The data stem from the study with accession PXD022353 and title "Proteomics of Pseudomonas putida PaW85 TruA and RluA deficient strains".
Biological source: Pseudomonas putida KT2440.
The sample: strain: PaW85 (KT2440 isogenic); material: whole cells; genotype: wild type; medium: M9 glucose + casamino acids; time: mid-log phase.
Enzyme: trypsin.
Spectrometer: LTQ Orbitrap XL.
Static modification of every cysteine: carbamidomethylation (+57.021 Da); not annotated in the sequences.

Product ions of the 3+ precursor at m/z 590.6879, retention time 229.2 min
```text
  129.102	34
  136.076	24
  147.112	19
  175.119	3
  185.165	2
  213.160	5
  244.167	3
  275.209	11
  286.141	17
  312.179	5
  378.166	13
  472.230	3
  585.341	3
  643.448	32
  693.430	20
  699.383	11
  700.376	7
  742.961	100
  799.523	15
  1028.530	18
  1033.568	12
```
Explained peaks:
147.112 y1 +K
275.209 y2 +K
643.448 y6
693.430 y13 2+
742.961 y14 2+ +V
286.141 b3 +DGI
1028.530 b10
129.102 y1-H2O
185.165 IV-CO internal
213.160 IV internal
Proposed sequence: DGIVDRLTTGVAALLKK (prob. 90%)
Monoisotopic mass: 1769.0411 Da; Mass error: +0.4 ppm; Share of listed intensity explained: 73%; Observed mass: 1769.042 Da; Residues the ladder does not order: D1-I3, D5-G10, A12-L15